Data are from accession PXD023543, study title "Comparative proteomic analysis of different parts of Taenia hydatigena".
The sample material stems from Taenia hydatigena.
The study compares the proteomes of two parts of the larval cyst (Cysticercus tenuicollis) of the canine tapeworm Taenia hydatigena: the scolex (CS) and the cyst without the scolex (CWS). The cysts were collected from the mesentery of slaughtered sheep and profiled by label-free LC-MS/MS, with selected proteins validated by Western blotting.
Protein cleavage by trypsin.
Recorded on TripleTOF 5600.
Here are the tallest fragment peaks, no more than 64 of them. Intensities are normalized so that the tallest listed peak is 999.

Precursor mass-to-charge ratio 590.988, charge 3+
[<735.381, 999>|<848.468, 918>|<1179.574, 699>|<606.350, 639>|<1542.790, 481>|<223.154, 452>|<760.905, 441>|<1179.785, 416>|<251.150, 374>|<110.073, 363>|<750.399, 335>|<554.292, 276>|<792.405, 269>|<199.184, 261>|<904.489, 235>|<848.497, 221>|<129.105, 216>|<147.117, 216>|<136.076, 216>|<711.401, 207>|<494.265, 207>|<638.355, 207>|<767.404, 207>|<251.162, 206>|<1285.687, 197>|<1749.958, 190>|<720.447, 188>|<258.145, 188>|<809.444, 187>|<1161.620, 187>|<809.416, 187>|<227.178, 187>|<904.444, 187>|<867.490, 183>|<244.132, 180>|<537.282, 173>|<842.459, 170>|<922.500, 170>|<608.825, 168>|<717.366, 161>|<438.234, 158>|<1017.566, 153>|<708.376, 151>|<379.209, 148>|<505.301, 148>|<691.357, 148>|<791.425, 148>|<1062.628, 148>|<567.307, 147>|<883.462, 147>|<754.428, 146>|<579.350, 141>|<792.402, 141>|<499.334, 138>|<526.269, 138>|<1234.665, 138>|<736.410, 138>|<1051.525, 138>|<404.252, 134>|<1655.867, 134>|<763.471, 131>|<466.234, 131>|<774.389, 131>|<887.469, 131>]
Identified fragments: 438.234 = y3 | 638.355 = y5 | 767.404 = y6 | 904.444 = y7 | 1051.525 = y8 | 526.269 = y8^2 | 760.905 = y13^2 | 251.150 = b2 | 494.265 = b5 | 720.447 = b7 | 567.307 = b10^2 | 1234.665 = b11 | 258.145 = y2-NH3 | 708.376 = y12-H2O^2 | 608.825 = b11-H2O^2 | 223.154 = a2 | 110.073 = imm(H) | 136.076 = imm(Y)
Best candidate: HISGVILFHETVYQK (confidence 99%)
Modified residues: none | Molecular formula: C83H127N21O22 | Calculated monoisotopic mass: 1769.9465 Da | Intensity explained: 26% | Backbone bonds with an ion: 8 of 14 | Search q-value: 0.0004